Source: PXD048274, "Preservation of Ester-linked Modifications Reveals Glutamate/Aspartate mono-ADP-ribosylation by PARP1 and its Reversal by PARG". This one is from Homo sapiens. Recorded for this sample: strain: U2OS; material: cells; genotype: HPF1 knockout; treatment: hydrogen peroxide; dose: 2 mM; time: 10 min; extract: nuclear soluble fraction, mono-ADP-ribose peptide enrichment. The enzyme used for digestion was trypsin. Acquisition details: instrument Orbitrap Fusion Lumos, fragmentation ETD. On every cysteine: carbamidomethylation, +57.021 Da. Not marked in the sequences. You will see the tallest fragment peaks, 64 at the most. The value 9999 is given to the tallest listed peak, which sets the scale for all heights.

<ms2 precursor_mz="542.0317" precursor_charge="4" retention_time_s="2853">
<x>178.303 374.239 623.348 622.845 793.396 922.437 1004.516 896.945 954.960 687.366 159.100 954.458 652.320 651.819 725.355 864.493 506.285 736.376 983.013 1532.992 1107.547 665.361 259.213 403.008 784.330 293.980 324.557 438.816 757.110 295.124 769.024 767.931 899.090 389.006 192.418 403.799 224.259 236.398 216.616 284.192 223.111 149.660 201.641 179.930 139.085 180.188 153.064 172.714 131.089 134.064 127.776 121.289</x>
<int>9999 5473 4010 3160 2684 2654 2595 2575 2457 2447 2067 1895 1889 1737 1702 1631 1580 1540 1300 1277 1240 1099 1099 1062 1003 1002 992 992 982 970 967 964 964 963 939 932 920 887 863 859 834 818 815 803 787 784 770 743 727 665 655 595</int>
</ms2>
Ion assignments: y5 at 623.35, z1 at 159.10, z4 at 506.29, z6 at 736.38, z7 at 793.40, z8 at 922.44, z11²⁺ at 651.82, z12²⁺ at 725.36, z15²⁺ at 896.95, z16²⁺ at 954.46, c2 at 259.21, c3 at 374.24, c7 at 864.49, c10²⁺ at 622.85, c11²⁺ at 687.37, c17²⁺ at 1004.52, z11²⁺ M+1 at 652.32, z16²⁺ M+1 at 954.96
Best match: KLDNTKFRSHEGETAYIR, 99%
Theoretical neutral mass: 2164.1025 Da
Precursor mass error: -2.2 ppm
Matched intensity: 52%
Bonds covered: 9 of 17
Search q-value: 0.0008
Protein match: Serine/arginine-rich splicing factor 1 (SRSF1, Q07955)
Taxon: Homo sapiens
Observed mass: 2164.098 Da